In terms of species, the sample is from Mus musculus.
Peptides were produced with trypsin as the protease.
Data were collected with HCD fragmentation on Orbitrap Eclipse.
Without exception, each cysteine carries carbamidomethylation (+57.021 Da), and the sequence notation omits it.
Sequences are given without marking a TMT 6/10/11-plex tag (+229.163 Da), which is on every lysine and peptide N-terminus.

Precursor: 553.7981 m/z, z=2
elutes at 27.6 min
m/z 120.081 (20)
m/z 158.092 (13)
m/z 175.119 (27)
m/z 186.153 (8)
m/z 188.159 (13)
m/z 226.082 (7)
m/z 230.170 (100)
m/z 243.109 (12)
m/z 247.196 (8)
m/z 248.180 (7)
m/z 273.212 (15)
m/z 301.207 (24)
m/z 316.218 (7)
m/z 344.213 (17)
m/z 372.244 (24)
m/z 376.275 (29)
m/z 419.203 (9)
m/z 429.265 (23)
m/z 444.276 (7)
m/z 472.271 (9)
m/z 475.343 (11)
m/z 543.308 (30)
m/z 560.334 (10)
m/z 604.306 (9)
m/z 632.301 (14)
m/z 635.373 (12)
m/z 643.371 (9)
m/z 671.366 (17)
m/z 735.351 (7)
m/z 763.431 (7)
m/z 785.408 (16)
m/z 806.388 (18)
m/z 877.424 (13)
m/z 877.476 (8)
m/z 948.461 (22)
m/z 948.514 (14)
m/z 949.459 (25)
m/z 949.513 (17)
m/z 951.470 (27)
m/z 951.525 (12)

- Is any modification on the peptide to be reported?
  None.

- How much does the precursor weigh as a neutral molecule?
  By the relation M = (m/z − 1.00728) × 2, M is 1105.582 Da.

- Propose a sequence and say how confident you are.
  AAGNQNFR [near certain, 99%]

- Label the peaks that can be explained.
  120.081 (imm F), 158.092 (y1-NH3), 175.119 (y1), 230.170 (intact tag), 243.109 (internal AGN), 273.212 (a1), 301.207 (b1), 372.244 (b2), 419.203 (y3-NH3), 429.265 (b3), 543.308 (b4), 643.371 (a5), 671.366 (b5), 735.351 (y6), 785.408 (b6), 806.388 (y7)

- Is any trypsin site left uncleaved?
  Zero.

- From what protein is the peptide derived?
  Mitochondrial import receptor subunit TOM34 (Tomm34, Q9CYG7), residues 14 to 21.